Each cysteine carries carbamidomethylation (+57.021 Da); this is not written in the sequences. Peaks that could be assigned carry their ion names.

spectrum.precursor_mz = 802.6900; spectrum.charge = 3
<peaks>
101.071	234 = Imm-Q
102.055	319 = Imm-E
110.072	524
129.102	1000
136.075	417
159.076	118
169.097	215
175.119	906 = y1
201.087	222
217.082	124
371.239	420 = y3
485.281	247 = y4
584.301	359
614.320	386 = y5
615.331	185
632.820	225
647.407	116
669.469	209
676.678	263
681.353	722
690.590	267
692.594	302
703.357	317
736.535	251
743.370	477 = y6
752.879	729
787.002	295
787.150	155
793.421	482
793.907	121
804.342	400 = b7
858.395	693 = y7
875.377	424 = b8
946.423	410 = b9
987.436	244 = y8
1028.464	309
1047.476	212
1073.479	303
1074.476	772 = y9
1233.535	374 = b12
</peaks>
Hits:
#1 SREQSSEAAETGVSEN[Deamidated]EENPVR: 0.98
Modified residues: deamidation on N16; Chemical formula: C94H152N30O44; Precursor error: -4.0 ppm; Bonds covered: 12 of 21; Measured neutral mass: 2405.048 Da

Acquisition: Derived from Homo sapiens. Conditions of this sample: material: peripheral blood mononuclear cells; treatment: inflammatory stimulation plus dexamethasone; extract: nuclear proteins; method: Q Exactive LC-MS/MS. Enzymatic digestion was performed using trypsin. Fragmentation technique: HCD.